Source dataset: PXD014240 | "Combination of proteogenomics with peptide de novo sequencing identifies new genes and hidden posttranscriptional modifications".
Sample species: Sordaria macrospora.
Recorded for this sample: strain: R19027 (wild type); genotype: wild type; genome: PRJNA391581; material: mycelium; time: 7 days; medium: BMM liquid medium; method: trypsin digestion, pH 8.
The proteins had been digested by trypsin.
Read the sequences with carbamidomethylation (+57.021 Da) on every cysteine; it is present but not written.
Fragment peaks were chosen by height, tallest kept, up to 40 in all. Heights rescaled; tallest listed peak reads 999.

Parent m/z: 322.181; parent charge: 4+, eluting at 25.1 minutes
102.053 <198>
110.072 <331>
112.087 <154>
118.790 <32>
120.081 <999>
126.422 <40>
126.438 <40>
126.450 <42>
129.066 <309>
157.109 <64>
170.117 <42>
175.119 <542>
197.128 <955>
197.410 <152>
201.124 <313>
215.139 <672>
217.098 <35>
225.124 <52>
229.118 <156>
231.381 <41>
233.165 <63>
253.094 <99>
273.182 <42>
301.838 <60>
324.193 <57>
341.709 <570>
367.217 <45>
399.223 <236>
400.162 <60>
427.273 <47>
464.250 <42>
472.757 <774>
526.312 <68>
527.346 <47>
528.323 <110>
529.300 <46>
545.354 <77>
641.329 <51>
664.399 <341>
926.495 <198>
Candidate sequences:
1) VEIFDHTIRR - 99%
Modifications: none; Chemical formula: C57H92N18O16; Matched intensity: 84%; Protein: GA4 desaturase (SMACR_01528, A0A8S8ZZE0); Protein positions: 161-170; Protein's organism: Sordaria macrospora; Observed mass: 1284.695 Da; Residues the ladder does not order: V1-E2, T7-R9
Peak labels:
H immonium 110.07
R-NH3 immonium 112.09
F immonium 120.08
y1-H2O 157.11
y1 175.12
internal TI-H2O 197.13
a2 201.12
internal TI 215.14
b2 229.12
internal DH 253.09
y4^2+ 273.18
b3-H2O 324.19
y5^2+ 341.71
y6^2+ 399.22
internal FDH 400.16
y3-NH3 427.27
y7^2+ 472.76
y4-H2O 527.35
y4-NH3 528.32
y8^2+ 529.30
y4 545.35
y5-H2O 664.40
y7-H2O 926.50